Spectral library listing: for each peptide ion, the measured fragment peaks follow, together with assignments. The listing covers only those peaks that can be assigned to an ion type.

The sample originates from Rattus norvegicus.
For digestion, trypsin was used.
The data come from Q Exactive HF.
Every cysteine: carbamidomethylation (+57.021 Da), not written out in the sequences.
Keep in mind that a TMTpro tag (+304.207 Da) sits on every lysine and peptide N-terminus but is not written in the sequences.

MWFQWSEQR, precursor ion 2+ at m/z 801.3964
1601.786(100%) prec / 1166.540(28%) y8 / 980.460(15%) y7 / 897.462(27%) b4 /
769.402(17%) b3 / 622.334(17%) b2 / 436.255(27%) b1 / 305.215(21%) intact tag /
303.178(35%) y2 / 175.119(22%) y1 / 159.092(15%) Imm-W / 120.081(27%) Imm-F
How sure: secure

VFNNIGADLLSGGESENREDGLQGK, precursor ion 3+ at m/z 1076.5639
3227.681(100%) prec / 2824.406(9%) y24 / 2677.339(3%) y23 / 2563.294(3%) y22 /
2449.250(3%) y21 / 2422.181(9%) b20 / 2336.167(9%) y20 / 2279.151(2%) y19 /
2208.113(2%) y18 / 2093.081(11%) y17 / 1979.996(3%) y16 / 1866.912(5%) y15 /
1779.880(3%) y14 / 1536.794(3%) y11 / 1320.721(3%) y9 / 1248.693(3%) b9 /
1135.608(7%) b8 / 949.543(2%) b6 / 892.522(7%) b5 / 806.506(10%) y5 /
779.437(9%) b4 / 665.395(3%) b3 / 636.400(2%) y3 / 551.352(3%) b2 /
508.342(4%) y2 / 404.283(10%) b1 / 376.288(3%) a1 / 305.215(4%) intact tag
How sure: secure

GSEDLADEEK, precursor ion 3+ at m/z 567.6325
824.433(9%) y4 / 806.422(9%) b5 / 709.407(7%) y3 / 693.338(100%) b4 /
691.395(4%) y3-H2O / 580.362(22%) y2 / 578.311(11%) b3 / 562.353(11%) y2-H2O /
451.320(61%) y1 / 362.236(4%) b1 / 305.215(28%) intact tag
How sure: secure

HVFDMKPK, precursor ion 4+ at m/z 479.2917
1373.809(13%) y6 / 1366.778(9%) b6 / 1226.744(11%) y5 / 803.437(44%) b4 /
679.376(10%) int. DMK / 548.373(67%) y2 / 541.342(27%) b2 / 451.320(46%) y1 /
442.274(92%) b1 / 414.279(22%) a1 / 305.215(52%) intact tag / 221.640(29%) b1²⁺ /
120.081(49%) Imm-F / 110.071(100%) Imm-H
How sure: secure

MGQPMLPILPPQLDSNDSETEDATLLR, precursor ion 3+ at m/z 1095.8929
2000.942(100%) y18 / 1982.924(10%) y18-H2O / 1903.890(17%) y17 / 1678.780(7%) y15 /
1565.694(10%) y14 / 1450.666(14%) y13 / 1363.634(4%) y12 / 1285.735(13%) b9 /
1249.591(5%) y11 / 1172.650(14%) b8 / 1134.564(14%) y10 / 1059.566(6%) b7 /
962.513(60%) b6 / 934.517(7%) a6 / 918.488(5%) y8 / 849.428(44%) b5 /
821.433(4%) a5 / 718.388(17%) b4 / 688.399(4%) y6 / 621.335(41%) b3 /
573.372(12%) y5 / 551.283(6%) int. PPQLD / 436.255(6%) b1 / 324.228(5%) int. LPI /
323.172(5%) int. PPQ / 226.119(4%) int. QP / 211.144(11%) int. LP / 183.149(12%) int. LP-CO /
175.119(4%) y1
How sure: secure

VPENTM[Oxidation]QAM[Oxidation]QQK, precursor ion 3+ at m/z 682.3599
1191.600(20%) b8 / 1127.603(12%) b8-CH4SO / 1120.563(6%) b7 / 1103.538(5%) b7-NH3 /
1056.565(12%) b7-CH4SO / 992.504(23%) b6 / 974.492(13%) b6-H2O / 928.506(9%) b6-CH4SO /
925.510(10%) y5 / 861.511(15%) y5-CH4SO / 854.472(23%) y4 / 845.469(40%) b5 /
827.458(35%) b5-H2O / 817.474(6%) a5 / 790.474(25%) y4-CH4SO / 744.421(38%) b4 /
717.288(6%) int. PENTM[Oxidation]Q / 707.437(30%) y3 / 690.410(26%) y3-NH3 / 689.427(12%) y3-H2O /
630.378(27%) b3 / 579.379(39%) y2 / 562.352(15%) y2-NH3 / 451.320(58%) y1 /
404.283(100%) b1 / 376.288(14%) a1 / 347.139(8%) int. M[Oxidation]QA / 341.146(6%) int. PEN /
305.214(11%) intact tag / 276.101(12%) int. M[Oxidation]Q
How sure: secure